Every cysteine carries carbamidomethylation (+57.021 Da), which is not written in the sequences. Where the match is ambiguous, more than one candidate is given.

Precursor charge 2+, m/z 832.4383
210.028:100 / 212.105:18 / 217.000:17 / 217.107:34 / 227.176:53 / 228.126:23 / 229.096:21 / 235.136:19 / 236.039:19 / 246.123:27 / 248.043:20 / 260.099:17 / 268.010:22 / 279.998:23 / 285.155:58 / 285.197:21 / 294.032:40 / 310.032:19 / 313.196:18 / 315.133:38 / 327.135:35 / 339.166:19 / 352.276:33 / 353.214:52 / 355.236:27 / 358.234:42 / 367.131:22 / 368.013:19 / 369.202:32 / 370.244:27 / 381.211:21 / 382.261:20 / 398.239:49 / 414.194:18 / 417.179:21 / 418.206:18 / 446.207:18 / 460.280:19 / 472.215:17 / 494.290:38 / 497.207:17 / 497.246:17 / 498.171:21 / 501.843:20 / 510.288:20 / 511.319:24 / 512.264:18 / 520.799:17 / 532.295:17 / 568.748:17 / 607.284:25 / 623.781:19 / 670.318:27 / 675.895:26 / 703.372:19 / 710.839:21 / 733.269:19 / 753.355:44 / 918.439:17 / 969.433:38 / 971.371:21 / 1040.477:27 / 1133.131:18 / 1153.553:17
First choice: LLGNLIASEGEFSWK (prob. 90%)
Calculated monoisotopic mass: 1662.8617 Da; Precursor error: +0.2 ppm; Cleavages seen: 6 of 14; Protein: ATPase expression protein 3 (AEP3, Q12089); Location: 503-517; Organism: Saccharomyces cerevisiae; Residues whose order the peaks leave open: G3-N4, S8-E9, G10-K15
Fragment annotation: 753.36 [y6] | 969.43 [y8] | 1040.48 [y9] | 1153.55 [y10] | 227.18 [b2] | 398.24 [b4] | 511.32 [b5] | 710.84 [y13-NH3++] | 381.21 [b4-NH3] | 494.29 [b5-NH3] | 370.24 [a4]

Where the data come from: In terms of species, the sample is from Saccharomyces cerevisiae. Conditions of this sample: material: mitochondria. The protein sample was treated with trypsin for digestion. MS used: impact II. Fragment peaks have been charge-reduced to 1+ wherever their charge could be determined.